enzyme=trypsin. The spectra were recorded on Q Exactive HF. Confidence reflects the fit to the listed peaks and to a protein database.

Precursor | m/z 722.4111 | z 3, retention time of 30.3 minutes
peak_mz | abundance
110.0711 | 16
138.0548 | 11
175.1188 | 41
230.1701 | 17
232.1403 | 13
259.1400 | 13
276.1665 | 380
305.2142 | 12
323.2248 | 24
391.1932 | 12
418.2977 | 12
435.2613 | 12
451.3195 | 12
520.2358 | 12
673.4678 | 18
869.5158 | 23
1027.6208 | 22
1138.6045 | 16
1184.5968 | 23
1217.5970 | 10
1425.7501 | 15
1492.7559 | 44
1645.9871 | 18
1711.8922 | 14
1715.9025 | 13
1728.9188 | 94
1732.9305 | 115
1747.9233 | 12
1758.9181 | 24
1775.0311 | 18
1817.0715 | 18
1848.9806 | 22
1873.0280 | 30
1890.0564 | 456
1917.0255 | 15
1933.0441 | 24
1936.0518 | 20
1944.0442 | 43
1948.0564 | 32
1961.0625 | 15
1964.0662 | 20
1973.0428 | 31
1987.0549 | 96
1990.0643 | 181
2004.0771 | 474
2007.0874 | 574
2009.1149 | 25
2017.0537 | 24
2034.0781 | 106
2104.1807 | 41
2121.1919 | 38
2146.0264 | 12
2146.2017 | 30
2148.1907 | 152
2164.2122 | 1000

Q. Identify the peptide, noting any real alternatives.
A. (tmtpro)-IVRPGAEGK(tmtpro)EEDTR, probability 99%

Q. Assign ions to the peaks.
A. 175.1188 is y1, 276.1665 is y2, 391.1932 is y3, 520.2358 is y4, 1138.6045 is y7, 1492.7559 is y11, 1747.9233 is y13, 418.2977 is b1, 673.4678 is b3, 1027.6208 is b7, 1645.9871 is b10, 1775.0311 is b11, 1890.0564 is b12, 259.1400 is y2-NH3, 1873.0280 is b12-NH3, 305.2142 is tag ion